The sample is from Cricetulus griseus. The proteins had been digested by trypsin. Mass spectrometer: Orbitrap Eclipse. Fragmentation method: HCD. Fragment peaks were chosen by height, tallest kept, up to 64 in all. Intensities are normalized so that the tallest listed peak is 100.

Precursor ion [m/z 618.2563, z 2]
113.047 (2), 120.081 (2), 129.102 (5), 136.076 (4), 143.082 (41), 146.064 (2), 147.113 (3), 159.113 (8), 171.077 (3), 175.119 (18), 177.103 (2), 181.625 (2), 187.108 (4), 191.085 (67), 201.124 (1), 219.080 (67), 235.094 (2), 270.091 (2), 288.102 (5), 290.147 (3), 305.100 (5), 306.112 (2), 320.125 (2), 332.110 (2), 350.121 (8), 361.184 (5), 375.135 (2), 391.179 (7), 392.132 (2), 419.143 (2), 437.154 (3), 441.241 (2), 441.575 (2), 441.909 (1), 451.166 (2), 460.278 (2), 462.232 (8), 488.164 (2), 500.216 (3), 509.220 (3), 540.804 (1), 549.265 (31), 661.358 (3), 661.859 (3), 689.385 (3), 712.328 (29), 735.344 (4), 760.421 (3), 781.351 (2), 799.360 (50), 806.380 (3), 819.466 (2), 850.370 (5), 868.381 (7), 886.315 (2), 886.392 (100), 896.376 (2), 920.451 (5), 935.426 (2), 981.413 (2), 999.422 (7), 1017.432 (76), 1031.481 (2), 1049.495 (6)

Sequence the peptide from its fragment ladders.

The precursor ion at m/z 618.2563 carries charge 2+, so its neutral mass is 1234.498 Da.

y ladder, read from the C-terminal end, beginning with water plus a proton (19.018):
y1 175.119: +156.101 = R
y2 290.147: +115.028 = D
y3 361.184: +71.037 = A
y4 462.232: +101.048 = T
y5 549.265: +87.033 = S
y6 712.328: +163.063 = Y
y7 799.360: +87.032 = S
y8 886.392: +87.032 = S
y9 1017.432: +131.040 = M
Last y ion to MH+: 218.07 = possibly A + M(+15.99), or M + S

We read the b series from the N-terminus, starting from a proton (1.007):
b2 219.080: +218.073 = possibly A + M(+15.99), or M + S
b3 350.121: +131.041 = M
b4 437.154: +87.033 = S

That gives (218.073 Da)MSSYSTADR; these steps do not settle the rest.

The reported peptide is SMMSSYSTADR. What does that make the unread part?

218.073 = SM (calculated 218.073)
Calculated mass 1234.496 Da; observed 1234.498 Da.

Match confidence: 0.99
Fragment annotation:
886.392 y8
1017.432 y9
191.085 a2
219.080 b2
799.360 y7
549.265 y5
712.328 y6
175.119 y1
462.232 y4
350.121 b3
391.179 y7-18(2+)
868.381 y8-18
999.422 y9-18
288.102 internal MSS-18
361.184 y3
136.076 Y immonium
437.154 b4
509.220 y9(2+)
500.216 y9-18(2+)
290.147 y2
419.143 b4-18
332.110 b3-18
781.351 y7-18
306.112 internal MSS